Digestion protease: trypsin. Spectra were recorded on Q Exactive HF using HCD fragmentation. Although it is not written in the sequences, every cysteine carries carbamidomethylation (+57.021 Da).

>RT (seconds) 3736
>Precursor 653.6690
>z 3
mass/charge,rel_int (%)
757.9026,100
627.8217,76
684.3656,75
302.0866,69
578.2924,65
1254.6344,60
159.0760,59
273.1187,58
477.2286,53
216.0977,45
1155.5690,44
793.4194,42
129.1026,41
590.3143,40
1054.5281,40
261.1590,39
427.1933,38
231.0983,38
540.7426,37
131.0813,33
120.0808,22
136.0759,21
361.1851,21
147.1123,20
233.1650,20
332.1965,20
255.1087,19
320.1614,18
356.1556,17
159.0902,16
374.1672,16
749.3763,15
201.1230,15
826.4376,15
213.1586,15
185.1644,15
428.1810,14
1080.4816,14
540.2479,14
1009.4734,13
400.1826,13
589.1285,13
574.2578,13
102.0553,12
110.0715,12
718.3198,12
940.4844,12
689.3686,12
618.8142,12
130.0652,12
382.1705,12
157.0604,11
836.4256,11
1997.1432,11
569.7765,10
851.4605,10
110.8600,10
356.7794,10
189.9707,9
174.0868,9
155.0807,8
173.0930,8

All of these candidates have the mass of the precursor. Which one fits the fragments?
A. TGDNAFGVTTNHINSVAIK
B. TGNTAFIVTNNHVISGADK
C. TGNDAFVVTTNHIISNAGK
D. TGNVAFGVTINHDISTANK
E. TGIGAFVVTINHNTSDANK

B
b and y ion matches: 2 for A, 16 for B, 3 for C, 6 for D and 5 for E.

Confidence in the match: very high
Interpreted peaks:
147.1123 y1
477.2286 y5
590.3143 y6
826.4376 y8
940.4844 y9
1054.5281 y10
1155.5690 y11
578.2924 y11 2+
1254.6344 y12
627.8217 y12 2+
684.3656 y13 2+
757.9026 y14 2+
793.4194 y15 2+
159.0760 b2
273.1187 b3
374.1672 b4
129.1026 y1-H2O
569.7765 y11-NH3 2+
618.8142 y12-H2O 2+
749.3763 y14-NH3 2+
255.1087 b3-H2O
356.1556 b4-H2O
427.1933 b5-H2O
428.1810 b5-NH3
574.2578 b6-H2O
131.0813 a2
155.0807 int(TA-H2O)
173.0930 int(TA)
185.1644 int(IV-CO)
201.1230 int(VT)
213.1586 int(IV)
216.0977 int(NT)
233.1650 int(FI-CO)
261.1590 int(FI)
320.1614 int(TAF)
332.1965 int(AFI)
110.0715 immonium H
120.0808 immonium F